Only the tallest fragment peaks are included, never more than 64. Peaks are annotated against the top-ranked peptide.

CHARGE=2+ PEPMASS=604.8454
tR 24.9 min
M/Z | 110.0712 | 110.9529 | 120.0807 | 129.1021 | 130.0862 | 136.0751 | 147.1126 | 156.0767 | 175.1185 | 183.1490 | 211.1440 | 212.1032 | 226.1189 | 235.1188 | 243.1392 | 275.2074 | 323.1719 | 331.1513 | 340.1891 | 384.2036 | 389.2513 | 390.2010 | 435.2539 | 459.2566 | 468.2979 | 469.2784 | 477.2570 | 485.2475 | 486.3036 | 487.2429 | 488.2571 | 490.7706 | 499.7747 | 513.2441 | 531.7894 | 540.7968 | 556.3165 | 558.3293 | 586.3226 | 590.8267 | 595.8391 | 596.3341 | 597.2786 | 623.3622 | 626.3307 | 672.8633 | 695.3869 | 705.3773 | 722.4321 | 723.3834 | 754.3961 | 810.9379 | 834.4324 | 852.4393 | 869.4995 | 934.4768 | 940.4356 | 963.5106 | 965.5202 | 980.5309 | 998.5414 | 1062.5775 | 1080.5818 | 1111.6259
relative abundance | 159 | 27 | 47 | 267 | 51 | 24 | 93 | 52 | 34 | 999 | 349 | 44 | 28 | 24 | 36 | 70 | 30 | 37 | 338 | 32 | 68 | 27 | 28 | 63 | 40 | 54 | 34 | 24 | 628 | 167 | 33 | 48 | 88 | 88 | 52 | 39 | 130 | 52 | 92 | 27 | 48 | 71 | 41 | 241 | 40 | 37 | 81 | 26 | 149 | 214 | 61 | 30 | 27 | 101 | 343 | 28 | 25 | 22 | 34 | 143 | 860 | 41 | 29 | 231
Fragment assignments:
  147.11 y1
  275.21 y2
  389.25 y3
  486.30 y4
  623.36 y5
  722.43 y6
  869.50 y7
  435.25 y7^2+
  998.54 y8
  499.77 y8^2+
  1111.63 y9
  556.32 y9^2+
  211.14 b2
  340.19 b3
  586.32 b5
  723.38 b6
  934.48 b8
  1062.58 b9
  531.79 b9^2+
  129.10 y1-H2O
  130.09 y1-NH3
  469.28 y4-NH3
  980.53 y8-H2O
  490.77 y8-H2O^2+
  705.38 b6-H2O
  183.15 a2
  558.33 a5
  695.39 a6
  595.84 parent-H2O^2+
  596.33 parent-NH3^2+
  212.10 int(PN)
  235.12 int(HP)
  384.20 int(FVH)
  390.20 int(IEF)
  477.26 int(HPNK)
  513.24 int(EFVH)
  110.07 imm(H)
  120.08 imm(F)
Suggested sequence: PIEFVHPNKK
Conf.: 99%
Lower-ranked matches: none in contention
PTMs: none
Molecular formula: C57H89N15O14
Monoisotopic mass: 1207.6713 Da
Precursor error: +4.1 ppm
Bonds covered: 9 of 9
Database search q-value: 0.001
Protein match: Twitching motility protein (Amuc_0166, B2ULW6)
Location: 162-171
Measured neutral mass: 1207.676 Da
Termini: one end was not made by the enzyme

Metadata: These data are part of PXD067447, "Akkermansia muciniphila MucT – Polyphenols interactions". Species of origin: Akkermansia muciniphila ATCC BAA-835. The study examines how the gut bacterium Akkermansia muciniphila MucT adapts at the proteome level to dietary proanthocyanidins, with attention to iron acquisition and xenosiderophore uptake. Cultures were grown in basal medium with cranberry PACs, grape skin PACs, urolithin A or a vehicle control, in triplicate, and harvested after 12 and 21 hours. Sample conditions: strain: MucT (ATCC BAA-835); material: cells; medium: basal medium; treatment: vehicle control; time: 21 h. enzyme=trypsin. The instrument in this experiment was Orbitrap Exploris 480; ions were fragmented by HCD.